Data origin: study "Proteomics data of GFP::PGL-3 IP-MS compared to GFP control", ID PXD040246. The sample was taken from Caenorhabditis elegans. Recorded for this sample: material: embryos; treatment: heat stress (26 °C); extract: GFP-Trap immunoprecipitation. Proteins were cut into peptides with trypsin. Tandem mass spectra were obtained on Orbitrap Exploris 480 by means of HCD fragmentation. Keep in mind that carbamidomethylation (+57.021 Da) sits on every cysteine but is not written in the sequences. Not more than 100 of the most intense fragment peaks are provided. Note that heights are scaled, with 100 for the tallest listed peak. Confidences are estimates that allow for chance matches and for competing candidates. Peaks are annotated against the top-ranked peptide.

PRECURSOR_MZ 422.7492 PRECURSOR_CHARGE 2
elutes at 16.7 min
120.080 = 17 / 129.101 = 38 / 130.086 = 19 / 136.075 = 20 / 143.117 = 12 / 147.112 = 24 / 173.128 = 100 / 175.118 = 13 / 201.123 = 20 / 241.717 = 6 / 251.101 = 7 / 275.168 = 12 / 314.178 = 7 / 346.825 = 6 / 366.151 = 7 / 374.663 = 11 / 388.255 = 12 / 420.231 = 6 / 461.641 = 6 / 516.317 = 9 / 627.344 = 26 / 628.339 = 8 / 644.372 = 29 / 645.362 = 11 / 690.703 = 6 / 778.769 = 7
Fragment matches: 147.112 = y1 | 275.168 = y3 | 388.255 = y4 | 516.317 = y5 | 644.372 = y6 | 201.123 = b2 | 627.344 = b6 | 129.101 = y1-H2O | 130.086 = y1-NH3 | 314.178 = y6-NH3++ | 173.128 = a2
Peptide candidates:
1) SLQQIGAK, firm, 99%
Modifications: none | Error: +2.9 ppm | Protein: DNA topoisomerase (top-3b, H1UBJ9) | Location: 471-478 | Protein's organism: Caenorhabditis elegans | Neutral mass: 843.484 Da | Stretches of unproven order: S1-L2